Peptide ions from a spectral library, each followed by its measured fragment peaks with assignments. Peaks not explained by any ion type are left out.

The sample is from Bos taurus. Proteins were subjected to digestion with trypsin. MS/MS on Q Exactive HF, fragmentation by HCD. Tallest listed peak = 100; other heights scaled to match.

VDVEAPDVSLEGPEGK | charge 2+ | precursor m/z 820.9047
147.114 6 y1+
187.108 11 a2+
201.124 5 internal-SL
204.134 3 y2+
213.087 3 internal-PD
215.102 18 b2+
215.139 4 internal-LE-CO
229.118 11 internal-VE
243.134 4 internal-LE
286.176 3 a3+
300.156 12 internal-VEA
314.171 12 b3+
344.147 9 internal-DVE
430.230 6 y4+
443.214 8 b4+
469.233 6 y5-H2O+
486.258 7 a5+
487.257 16 y5+
514.252 9 b5+
564.285 11 y11++
599.803 6 y12++
616.298 6 y6+
655.311 3 y13-H2O++
729.389 3 y7+
816.411 14 y8+
915.474 8 y9+
1030.511 3 y10+
1109.549 5 y11-H2O+
1110.544 8 y11-NH3+
1127.560 100 y11+
1198.598 23 y12+
1327.642 13 y13+
Probability: 99%

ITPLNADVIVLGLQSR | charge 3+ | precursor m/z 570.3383
187.144 17 a2+
215.139 17 b2+
390.206 12 y3+
503.289 19 y4+
560.314 100 y5+
673.400 46 y6+
725.378 13 b7+
772.456 33 y7+
824.453 18 b8+
885.545 10 y8+
937.525 13 b9+
Probability: 99%